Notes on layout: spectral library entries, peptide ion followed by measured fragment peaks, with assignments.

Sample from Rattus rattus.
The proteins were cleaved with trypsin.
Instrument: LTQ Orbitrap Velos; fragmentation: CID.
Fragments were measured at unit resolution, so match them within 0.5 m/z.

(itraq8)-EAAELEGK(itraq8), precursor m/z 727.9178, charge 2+
219.1 7
434.3 33 b1
451.3 8 y1
505.3 22 b2
508.3 26 y2
576.3 19 b3
595.3 8
612.3 100
613.3 27
614.3 7
636.3 7
637.4 12 y3
695.6 42
696.4 11
705.4 12 b4
750.5 17 y4
751.8 9
752.6 7
818.6 18 b5
879.6 18 y5
906.8 8
929.7 7
930.7 8
947.5 22 b6
948.6 14 b6 isotope
950.6 22 y6
1020.7 6
1021.6 34 y7
1022.6 17 y7 isotope
1132.6 9
1133.6 8
1149.6 9
1150.6 64
1151.6 28
1234.6 11
1235.7 7
1236.6 16
1237.6 9
1308.7 7
1310.7 7
P(correct): 0.99

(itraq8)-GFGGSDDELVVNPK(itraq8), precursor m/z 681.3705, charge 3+
274.9 8 y2^2+
290.2 7
331.8 3 y3^2+
381.4 4 y4^2+
451.4 30 y1
452.4 4 y1 isotope
509.3 4 b2
530.4 3 y2-H2O
535.4 10 b8^2+
547.4 6
548.4 100 y2
549.3 15 y2 isotope
577.9 3
582.9 4 b9-H2O^2+
592.0 59 b9^2+
617.4 9
626.4 3
627.5 4
632.5 5 b10-H2O^2+
641.5 64 b10^2+
642.4 3
644.5 12 y3-H2O
645.5 6
691.1 23 b11^2+
692.0 3
744.6 3 y4-NH3
747.8 4 b12^2+
748.6 5
761.6 31 y4
762.5 8 y4 isotope
772.5 9
773.5 3
860.7 6 y5
869.8 5
1069.5 31 b8
1070.5 10 b8 isotope
1182.6 32 b9
1183.6 15 b9 isotope
1281.6 10 b10
1282.6 5 b10 isotope
P(correct): 0.99